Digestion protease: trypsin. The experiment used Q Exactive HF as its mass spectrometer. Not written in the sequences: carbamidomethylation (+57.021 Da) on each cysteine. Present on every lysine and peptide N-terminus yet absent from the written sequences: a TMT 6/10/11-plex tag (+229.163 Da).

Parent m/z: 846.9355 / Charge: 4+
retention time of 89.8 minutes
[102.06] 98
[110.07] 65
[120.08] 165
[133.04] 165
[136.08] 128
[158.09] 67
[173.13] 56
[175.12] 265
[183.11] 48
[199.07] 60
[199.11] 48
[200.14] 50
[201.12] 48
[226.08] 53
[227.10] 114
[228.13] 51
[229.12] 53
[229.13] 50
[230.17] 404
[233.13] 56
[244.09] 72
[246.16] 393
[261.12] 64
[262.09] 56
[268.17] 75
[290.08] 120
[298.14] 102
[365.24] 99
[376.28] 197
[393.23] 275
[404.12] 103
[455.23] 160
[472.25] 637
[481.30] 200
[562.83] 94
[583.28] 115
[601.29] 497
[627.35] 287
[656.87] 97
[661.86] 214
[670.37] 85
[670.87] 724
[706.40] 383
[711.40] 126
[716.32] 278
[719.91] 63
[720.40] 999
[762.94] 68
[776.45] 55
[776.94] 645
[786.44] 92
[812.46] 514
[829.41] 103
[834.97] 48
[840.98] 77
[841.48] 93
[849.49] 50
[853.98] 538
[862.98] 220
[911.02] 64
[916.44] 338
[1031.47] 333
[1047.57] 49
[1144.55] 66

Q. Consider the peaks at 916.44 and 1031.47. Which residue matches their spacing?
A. gap=115.03; residue=aspartate (D); residue mass=115.03

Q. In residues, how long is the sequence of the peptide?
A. The peptide has 25 residues.

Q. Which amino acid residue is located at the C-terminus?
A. Arginine (R)

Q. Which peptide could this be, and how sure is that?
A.
1. YPNKYESVIATLCENLDSLDEPEAR: 0.99

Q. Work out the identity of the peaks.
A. imm. E = 102.06, imm. C(cam) = 133.04, imm. Y = 136.08, y1-NH3 = 158.09, internal SL-CO = 173.13, y1 = 175.12, internal SL-H2O = 183.11, internal EP-CO = 199.11, internal NL-CO = 200.14, internal SL = 201.12, internal EN-H2O = 226.08, internal EP = 227.10, internal NL = 228.13, internal LD = 229.12, y2-NH3 = 229.13, whole tag = 230.17, internal EN = 244.09, y2 = 246.16, internal CE-CO = 262.09, internal CE = 290.08, internal PEA = 298.14, a1 = 365.24, b1 = 393.23, internal CEN = 404.12, y4-NH3 = 455.23, y4 = 472.25, b4^2 = 481.30, b5^2 = 562.83, y5-H2O = 583.28, y5 = 601.29, b6^2 = 627.35, b7-H2O^2 = 661.86, b7^2 = 670.87, b8-H2O^2 = 711.40, y6 = 716.32, b8^2 = 720.40, b9^2 = 776.94, b10^2 = 812.46, y7 = 829.41, b11-H2O^2 = 853.98, b11^2 = 862.98, b12-NH3^2 = 911.02, y8 = 916.44, y9 = 1031.47, y10 = 1144.55

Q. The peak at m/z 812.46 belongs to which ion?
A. You are looking at b10^2 at m/z 812.46, which corresponds to the first 10 residues (YPNKYESVIA), charge 2+.

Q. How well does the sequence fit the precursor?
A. The theoretical m/z is 846.9313, which gives an error of +5.0 ppm.

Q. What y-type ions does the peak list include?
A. y1, y2, y4, y5, y6, y7, y8, y9 and y10.

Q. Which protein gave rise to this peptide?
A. AP-1 complex subunit beta-1 (Ap1b1, O35643), residues 421 to 445.